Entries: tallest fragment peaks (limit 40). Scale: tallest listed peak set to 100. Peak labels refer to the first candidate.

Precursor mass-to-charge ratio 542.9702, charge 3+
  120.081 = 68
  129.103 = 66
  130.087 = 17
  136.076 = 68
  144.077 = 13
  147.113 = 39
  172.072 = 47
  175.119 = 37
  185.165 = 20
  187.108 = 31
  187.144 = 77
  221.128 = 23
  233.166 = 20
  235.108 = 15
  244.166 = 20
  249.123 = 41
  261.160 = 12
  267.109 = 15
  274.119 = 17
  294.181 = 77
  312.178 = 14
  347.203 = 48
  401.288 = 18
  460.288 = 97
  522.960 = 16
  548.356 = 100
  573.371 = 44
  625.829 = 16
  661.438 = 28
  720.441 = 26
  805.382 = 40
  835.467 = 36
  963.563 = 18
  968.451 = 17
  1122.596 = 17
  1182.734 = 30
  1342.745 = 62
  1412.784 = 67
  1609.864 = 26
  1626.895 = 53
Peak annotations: Imm-F at 120.081 | a1 at 144.077 | b1 at 172.072 | y1 at 175.119 | y3 at 347.203 | y4 at 460.288 | y5 at 573.371 | y6 at 720.441 | y7 at 835.467 | y8 at 963.563 | y11 at 1342.745 | prec at 1626.895
Call: (+43.01)-QIHEIKDFLITAR (likely, 80%)

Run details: The sample was taken from Nematostella vectensis. Protein cleavage by trypsin. The spectra were recorded on Q Exactive. Fragments with a clear isotope pattern were recalculated as singly charged ions.